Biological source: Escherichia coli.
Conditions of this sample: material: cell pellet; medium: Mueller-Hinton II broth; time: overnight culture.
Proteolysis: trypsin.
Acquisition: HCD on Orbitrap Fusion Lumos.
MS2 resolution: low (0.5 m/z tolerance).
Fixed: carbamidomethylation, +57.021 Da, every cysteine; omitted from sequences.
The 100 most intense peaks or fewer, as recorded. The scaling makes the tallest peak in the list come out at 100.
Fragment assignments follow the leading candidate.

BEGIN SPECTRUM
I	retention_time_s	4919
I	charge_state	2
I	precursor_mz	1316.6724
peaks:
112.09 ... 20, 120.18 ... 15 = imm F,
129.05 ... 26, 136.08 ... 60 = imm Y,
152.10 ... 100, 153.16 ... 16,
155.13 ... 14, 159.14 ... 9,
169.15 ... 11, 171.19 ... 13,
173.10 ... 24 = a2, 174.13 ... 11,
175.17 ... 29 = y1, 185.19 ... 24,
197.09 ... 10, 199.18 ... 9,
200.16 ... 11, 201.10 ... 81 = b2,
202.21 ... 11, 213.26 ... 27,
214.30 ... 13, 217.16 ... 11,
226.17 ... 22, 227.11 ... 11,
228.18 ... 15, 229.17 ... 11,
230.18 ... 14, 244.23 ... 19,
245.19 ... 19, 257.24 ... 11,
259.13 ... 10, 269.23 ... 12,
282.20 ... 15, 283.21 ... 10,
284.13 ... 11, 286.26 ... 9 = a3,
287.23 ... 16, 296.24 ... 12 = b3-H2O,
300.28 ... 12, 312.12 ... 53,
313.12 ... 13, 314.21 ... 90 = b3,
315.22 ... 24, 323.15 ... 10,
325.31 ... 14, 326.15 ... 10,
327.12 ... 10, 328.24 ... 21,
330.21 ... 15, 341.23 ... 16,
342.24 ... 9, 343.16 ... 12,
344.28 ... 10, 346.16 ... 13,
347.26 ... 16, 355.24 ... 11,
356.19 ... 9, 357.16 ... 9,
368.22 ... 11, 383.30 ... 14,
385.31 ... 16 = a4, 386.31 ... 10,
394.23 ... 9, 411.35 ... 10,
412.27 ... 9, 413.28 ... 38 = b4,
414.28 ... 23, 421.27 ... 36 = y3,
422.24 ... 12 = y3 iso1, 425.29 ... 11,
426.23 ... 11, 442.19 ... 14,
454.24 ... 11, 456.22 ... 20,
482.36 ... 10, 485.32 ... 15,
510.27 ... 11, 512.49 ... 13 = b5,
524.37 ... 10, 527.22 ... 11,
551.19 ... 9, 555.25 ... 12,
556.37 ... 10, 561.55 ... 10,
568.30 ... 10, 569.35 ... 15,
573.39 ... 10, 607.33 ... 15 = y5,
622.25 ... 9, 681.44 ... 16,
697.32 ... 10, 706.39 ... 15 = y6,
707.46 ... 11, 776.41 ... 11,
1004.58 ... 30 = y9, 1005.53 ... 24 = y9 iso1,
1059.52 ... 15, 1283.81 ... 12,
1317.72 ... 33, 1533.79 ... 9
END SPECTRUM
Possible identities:
  TVLVVQDPFTSYYDAQVVADFVR, 0.90
Modified residues: none | Intensity explained: 30% | Cleavages seen: 9 of 22 | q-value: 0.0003 | Organism: Escherichia coli | Measured neutral mass: 2631.330 Da | Residues the ladder does not order: T1-V2, Q6-D14, A15-V17, A19-D20, F21-V22